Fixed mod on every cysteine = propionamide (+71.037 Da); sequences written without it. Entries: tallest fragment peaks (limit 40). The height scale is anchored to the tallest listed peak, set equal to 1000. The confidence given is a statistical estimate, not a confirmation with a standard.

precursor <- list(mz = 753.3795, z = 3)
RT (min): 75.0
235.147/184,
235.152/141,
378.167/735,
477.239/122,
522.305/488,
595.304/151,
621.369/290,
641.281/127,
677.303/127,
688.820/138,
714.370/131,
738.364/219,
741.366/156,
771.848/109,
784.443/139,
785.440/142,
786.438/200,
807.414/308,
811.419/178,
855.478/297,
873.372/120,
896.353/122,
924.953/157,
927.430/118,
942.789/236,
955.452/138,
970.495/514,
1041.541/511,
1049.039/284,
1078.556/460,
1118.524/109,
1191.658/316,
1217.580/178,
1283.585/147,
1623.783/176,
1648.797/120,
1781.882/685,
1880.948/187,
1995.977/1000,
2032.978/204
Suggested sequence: YVDVPKPGM[+15.9949]DVADAYVTFVR (high)
PTMs: oxidation on M9; Elemental formula: C103H156N24O31S; Calculated mass: 2257.1089 Da; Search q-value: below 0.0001; Protein match: Calcium-dependent secretion activator 1 (CADPS, Q9ULU8); Residues: 1219-1238; Organism: Homo sapiens; Precursor neutral mass: 2257.117 Da; Order not fixed by the main ion series: Y1-V2, P5-D10, T17-R20
Peak annotations:
235.147/184 (a2),
235.152/141 (?),
378.167/735 (b3),
477.239/122 (b4),
522.305/488 (y4),
595.304/151 (?),
621.369/290 (y5),
641.281/127 (?),
677.303/127 (?),
688.820/138 (?),
714.370/131 (?),
738.364/219 (?),
741.366/156 (?),
771.848/109 (?),
784.443/139 (y6),
785.440/142 (y6 isotope),
786.438/200 (?),
807.414/308 (?),
811.419/178 (?),
855.478/297 (y7),
873.372/120 (?),
896.353/122 (?),
924.953/157 (?),
927.430/118 (?),
942.789/236 (?),
955.452/138 (?),
970.495/514 (y8),
1041.541/511 (y9),
1049.039/284 (?),
1078.556/460 (?),
1118.524/109 (b10),
1191.658/316 (?),
1217.580/178 (b11),
1283.585/147 (?),
1623.783/176 (?),
1648.797/120 (?),
1781.882/685 (y16),
1880.948/187 (y17),
1995.977/1000 (y18),
2032.978/204 (?)

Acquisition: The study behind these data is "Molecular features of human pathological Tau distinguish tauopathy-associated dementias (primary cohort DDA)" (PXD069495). Species sampled: Homo sapiens. Conditions of this sample: material: cerebral cortex; clinical group: chronic traumatic encephalopathy; extract: sarkosyl-insoluble fraction. Enzymatic digestion was performed using trypsin. The experiment used timsTOF Pro as its mass spectrometer.